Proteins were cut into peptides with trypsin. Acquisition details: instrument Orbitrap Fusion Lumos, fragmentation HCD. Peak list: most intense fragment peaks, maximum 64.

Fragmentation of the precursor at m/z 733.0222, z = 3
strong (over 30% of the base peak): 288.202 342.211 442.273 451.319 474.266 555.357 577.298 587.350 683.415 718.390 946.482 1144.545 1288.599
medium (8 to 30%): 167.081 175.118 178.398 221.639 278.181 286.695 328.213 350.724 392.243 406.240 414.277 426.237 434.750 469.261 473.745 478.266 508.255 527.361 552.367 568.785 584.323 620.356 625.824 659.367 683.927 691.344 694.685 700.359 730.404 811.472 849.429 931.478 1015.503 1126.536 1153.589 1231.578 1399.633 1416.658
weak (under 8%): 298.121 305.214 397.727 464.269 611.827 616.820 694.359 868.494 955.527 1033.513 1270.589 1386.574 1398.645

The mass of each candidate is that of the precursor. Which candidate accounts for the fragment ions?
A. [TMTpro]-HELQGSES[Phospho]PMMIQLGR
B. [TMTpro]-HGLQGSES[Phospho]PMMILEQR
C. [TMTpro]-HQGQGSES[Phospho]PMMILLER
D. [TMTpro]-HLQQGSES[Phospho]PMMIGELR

The answer is D.

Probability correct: 0.99
What each peak is: y1 175.118 | b1++ 221.639 | b2++ 278.181 | y2 288.202 | intact tag 305.214 | b3++ 342.211 | b4-NH3++ 397.727 | b4++ 406.240 | a1 414.277 | b5-NH3++ 426.237 | b5++ 434.750 | b1 442.273 | b6-H2O++ 469.261 | y8++ 473.745 | y4 474.266 | b6++ 478.266 | y9-H3PO4++ 508.255 | a2 527.361 | b2 555.357 | b8-H3PO4++ 577.298 | y5 587.350 | b9-H3PO4++ 625.824 | b3 683.415 | b10-H3PO4++ 691.344 | precursor-H3PO4+++ 700.359 | y6 718.390 | b4 811.472 | y7 849.429 | b5 868.494 | y8 946.482 | b6 955.527 | y9-H3PO4 1015.503 | y10-H3PO4 1144.545 | b8-H3PO4 1153.589 | y11-H3PO4 1231.578 | y12-H3PO4 1288.599 | y12 1386.574 | y13-H3PO4 1416.658